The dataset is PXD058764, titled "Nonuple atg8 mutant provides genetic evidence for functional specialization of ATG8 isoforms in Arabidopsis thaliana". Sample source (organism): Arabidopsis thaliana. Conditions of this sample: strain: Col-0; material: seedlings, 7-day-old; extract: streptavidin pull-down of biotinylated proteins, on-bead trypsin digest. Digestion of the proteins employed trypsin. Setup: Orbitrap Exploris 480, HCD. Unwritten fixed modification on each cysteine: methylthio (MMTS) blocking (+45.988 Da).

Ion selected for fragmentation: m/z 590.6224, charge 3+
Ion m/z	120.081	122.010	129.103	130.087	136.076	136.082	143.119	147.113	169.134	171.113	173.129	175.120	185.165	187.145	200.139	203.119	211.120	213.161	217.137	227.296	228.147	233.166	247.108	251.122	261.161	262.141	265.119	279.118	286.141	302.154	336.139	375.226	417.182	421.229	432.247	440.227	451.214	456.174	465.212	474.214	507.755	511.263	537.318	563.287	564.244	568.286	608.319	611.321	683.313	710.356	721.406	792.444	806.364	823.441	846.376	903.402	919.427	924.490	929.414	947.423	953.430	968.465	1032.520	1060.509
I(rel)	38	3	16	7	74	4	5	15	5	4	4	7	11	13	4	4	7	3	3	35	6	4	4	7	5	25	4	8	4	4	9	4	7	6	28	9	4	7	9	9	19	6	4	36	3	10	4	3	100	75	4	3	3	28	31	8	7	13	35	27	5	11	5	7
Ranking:
* ARPDAGDYTIFMGLDK: confident, 99%
Formula: C78H120N20O25S
Monoisotopic mass: 1768.8454 Da
Matched intensity: 80%
Bonds covered: 13 of 15
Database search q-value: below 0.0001
Assignments:
683.313 → b7
710.356 → y6
136.076 → imm(Y)
120.081 → imm(F)
563.287 → y5
929.414 → b9-H2O
846.376 → b8
432.247 → y4
823.441 → y7
947.423 → b9
262.141 → y2
129.103 → y1-H2O
147.113 → y1
924.490 → y8
568.286 → b6
465.212 → b9-H2O^2+
440.227 → b4
474.214 → b9^2+
336.139 → int(FMG)
279.118 → int(FM)
251.122 → int(FM-CO)
456.174 → int(PDAGD)
211.120 → b2-NH3
417.182 → int(MGLD)
130.087 → y1-NH3
919.427 → a9
1060.509 → b10
228.147 → b2
511.263 → b5
1032.520 → a10
143.119 → int(GL-CO)
261.161 → int(IF)
247.108 → int(YT-H2O)
233.166 → int(IF-CO)
302.154 → int(MGL)
375.226 → y3
171.113 → int(GL)
286.141 → int(GLD)
265.119 → int(YT)